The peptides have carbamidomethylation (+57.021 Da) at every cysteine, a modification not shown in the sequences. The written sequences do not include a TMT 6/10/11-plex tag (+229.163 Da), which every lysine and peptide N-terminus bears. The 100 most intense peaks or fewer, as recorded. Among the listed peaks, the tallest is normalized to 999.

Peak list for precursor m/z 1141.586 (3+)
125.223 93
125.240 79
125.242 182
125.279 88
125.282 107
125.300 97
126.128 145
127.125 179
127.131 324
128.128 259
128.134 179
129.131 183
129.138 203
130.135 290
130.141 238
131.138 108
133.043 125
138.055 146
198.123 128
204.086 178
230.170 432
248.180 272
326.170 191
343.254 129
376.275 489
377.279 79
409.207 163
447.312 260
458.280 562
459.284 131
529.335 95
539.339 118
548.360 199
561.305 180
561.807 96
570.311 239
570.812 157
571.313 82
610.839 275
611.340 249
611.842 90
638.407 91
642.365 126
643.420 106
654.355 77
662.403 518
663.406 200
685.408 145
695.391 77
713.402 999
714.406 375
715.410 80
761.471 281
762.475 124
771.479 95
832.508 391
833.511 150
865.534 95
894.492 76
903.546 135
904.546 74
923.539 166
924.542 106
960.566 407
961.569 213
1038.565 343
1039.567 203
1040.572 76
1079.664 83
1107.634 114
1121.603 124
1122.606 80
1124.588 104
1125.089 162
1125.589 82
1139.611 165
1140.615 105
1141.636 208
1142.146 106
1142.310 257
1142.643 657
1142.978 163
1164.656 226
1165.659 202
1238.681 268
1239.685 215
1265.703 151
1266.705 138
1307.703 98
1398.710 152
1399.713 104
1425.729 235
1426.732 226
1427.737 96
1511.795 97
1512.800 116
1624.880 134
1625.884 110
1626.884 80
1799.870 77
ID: IDPSAPLDTVCLLGCGVCTGFGAAVNTAK
P(correct): 99%
Alternative assignments: none found
Calculated monoisotopic mass: 3421.7450 Da
Matched intensity: 70%
Backbone bonds with an ion: 23 of 28
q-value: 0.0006
Protein match: Alcohol dehydrogenase 8b (LOC115543782, A0A8C5CKV0)
Taxon: Gadus morhua
Observed mass: 3421.736 Da
Interpreted peaks: 126.128: reporter; 127.125: reporter; 127.131: reporter; 128.128: reporter; 128.134: reporter; 129.131: reporter; 129.138: reporter; 130.135: reporter; 130.141: reporter; 131.138: reporter; 133.043: C(cam) immonium; 230.170: whole tag; 326.170: PLD internal; 343.254: b1+; 376.275: y1+; 377.279: y1+ isotope; 447.312: y2+; 458.280: b2+; 459.284: b2+ isotope; 548.360: y3+; 642.365: b4+; 662.403: y4+; 663.406: y4+ isotope; 685.408: a5+; 695.391: b5-H2O+; 713.402: b5+; 714.406: b5+ isotope; 715.410: b5+ 2nd isotope; 761.471: y5+; 762.475: y5+ isotope; 832.508: y6+; 833.511: y6+ isotope; 903.546: y7+; 904.546: y7+ isotope; 923.539: b7+; 924.542: b7+ isotope; 960.566: y8+; 961.569: y8+ isotope; 1038.565: b8+; 1039.567: b8+ isotope; 1040.572: b8+ 2nd isotope; 1107.634: y9+; 1121.603: b9-H2O+; 1122.606: b9-H2O+ isotope; 1139.611: b9+; 1140.615: b9+ isotope; 1164.656: y10+; 1165.659: y10+ isotope; 1238.681: b10+; 1239.685: b10+ isotope; 1265.703: y11+; 1266.705: y11+ isotope; 1398.710: b11+; 1399.713: b11+ isotope; 1425.729: y12+; 1426.732: y12+ isotope; 1427.737: y12+ 2nd isotope; 1511.795: b12+; 1512.800: b12+ isotope; 1624.880: b13+; 1625.884: b13+ isotope; 1626.884: b13+ 2nd isotope

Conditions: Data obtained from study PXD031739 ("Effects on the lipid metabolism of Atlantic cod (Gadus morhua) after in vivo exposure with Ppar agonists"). The sample was obtained from Gadus morhua. Liver lysed in urea, trypsin digested, TMT 10-plex labelled, high-pH reversed-phase fractionated into 8 fractions, 2-hour nano-LC gradient, Q Exactive HF. The sample: material: liver. Proteolytic enzyme: trypsin. The method of fragmentation was HCD.